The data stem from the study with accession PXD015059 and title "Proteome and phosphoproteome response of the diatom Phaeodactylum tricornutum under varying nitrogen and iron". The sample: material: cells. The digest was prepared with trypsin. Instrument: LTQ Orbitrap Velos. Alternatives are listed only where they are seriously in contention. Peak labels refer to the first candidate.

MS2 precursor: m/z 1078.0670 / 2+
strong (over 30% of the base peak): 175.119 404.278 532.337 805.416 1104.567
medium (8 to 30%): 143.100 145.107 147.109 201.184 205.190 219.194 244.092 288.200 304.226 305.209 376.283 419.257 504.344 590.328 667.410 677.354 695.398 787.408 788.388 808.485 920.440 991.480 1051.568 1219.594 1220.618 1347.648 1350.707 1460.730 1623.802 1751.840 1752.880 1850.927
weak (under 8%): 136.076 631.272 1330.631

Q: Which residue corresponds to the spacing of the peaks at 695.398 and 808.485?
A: The gap is 113.087, which matches leucine or isoleucine (L/I), residue mass 113.084.

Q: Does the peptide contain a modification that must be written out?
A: Affirmative: an iTRAQ 8-plex tag on the N-terminus.

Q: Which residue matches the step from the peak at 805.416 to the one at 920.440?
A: Here the gap is 115.024, a match for aspartate (D) with its residue mass of 115.027.

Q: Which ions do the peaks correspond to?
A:
- 175.119: y(1) +R
- 288.200: y(2) +I
- 590.328: y(6)
- 677.354: y(7) +S
- 805.416: y(8) +Q
- 920.440: y(9) +D
- 991.480: y(10) +A
- 1104.567: y(11) +L
- 1219.594: y(12) +D
- 1347.648: y(13) +Q
- 1460.730: y(14) +L
- 1623.802: y(15) +Y
- 1751.840: y(16) +Q
- 404.278: b(1) +(itraq8)-V
- 532.337: b(2) +Q
- 695.398: b(3) +Y
- 808.485: b(4) +L
- 1051.568: b(6) +QD
- 1350.707: b(9) +LAD
- 787.408: y(8)-H2O
- 788.388: y(8)-NH3
- 1330.631: y(13)-NH3
- 1850.927: b(15)-NH3
- 376.283: a(1)
- 504.344: a(2)
- 667.410: a(3)
- 244.092: int(QD)
- 136.076: immonium Y
- 305.209: whole tag

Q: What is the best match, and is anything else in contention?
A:
  (itraq8)-VQYLQDLADQSGSGTIR: high, 99%